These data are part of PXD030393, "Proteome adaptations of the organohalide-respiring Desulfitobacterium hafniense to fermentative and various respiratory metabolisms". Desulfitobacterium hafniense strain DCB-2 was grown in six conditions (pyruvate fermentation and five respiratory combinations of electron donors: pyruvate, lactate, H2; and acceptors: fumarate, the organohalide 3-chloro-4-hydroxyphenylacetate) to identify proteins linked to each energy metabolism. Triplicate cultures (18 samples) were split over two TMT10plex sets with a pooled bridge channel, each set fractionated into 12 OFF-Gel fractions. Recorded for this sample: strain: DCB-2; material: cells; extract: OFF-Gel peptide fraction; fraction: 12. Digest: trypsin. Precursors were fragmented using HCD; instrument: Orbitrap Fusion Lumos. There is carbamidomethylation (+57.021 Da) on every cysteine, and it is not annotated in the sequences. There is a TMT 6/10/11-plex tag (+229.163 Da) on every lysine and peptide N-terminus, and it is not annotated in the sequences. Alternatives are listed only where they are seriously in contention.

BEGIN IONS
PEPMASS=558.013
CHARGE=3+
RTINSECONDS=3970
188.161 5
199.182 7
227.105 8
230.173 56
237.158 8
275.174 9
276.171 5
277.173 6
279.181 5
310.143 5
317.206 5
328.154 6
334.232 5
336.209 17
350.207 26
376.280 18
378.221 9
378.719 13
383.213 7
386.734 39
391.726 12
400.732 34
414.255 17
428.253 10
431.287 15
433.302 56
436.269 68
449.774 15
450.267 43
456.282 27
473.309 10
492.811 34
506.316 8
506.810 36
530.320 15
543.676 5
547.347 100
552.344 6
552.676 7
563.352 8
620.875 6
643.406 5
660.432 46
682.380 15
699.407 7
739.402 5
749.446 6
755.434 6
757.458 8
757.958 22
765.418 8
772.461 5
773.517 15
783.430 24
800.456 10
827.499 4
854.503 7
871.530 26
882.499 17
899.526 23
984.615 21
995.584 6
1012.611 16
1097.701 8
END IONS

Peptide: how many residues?
Its length is 11 residues.

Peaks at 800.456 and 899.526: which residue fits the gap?
Delta = 99.070; match: valine (V) (residue mass 99.068).

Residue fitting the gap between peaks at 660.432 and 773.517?
Observed difference: 113.085. Matching residue: leucine or isoleucine (L/I). Residue mass: 113.084.

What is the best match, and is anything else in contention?
SRPETVIINGK, confident, 99%

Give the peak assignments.
227.11 int. PE, 230.17 whole tag, 237.16 b2++, 277.17 b3-NH3++, 310.14 int. PET-H2O, 317.21 b1, 328.15 int. PET, 350.21 b4++, 376.28 y1, 391.73 b5-H2O++, 400.73 b5++, 433.30 y2, 450.27 b6++, 456.28 b2-NH3, 473.31 b2, 506.81 b7++, 530.32 y3-NH3, 547.35 y3, 552.34 precursor-NH3+++, 552.68 precursor-NH3+++ M+1, 563.35 b8++, 643.41 y4-NH3, 660.43 y4, 682.38 b4-NH3, 699.41 b4, 772.46 a5, 773.52 y5, 783.43 b5-NH3, 800.46 b5, 871.53 a6, 882.50 b6-NH3, 899.53 b6, 984.62 a7, 995.58 b7-NH3, 1012.61 b7

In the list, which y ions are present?
y1, y2, y3, y4 and y5.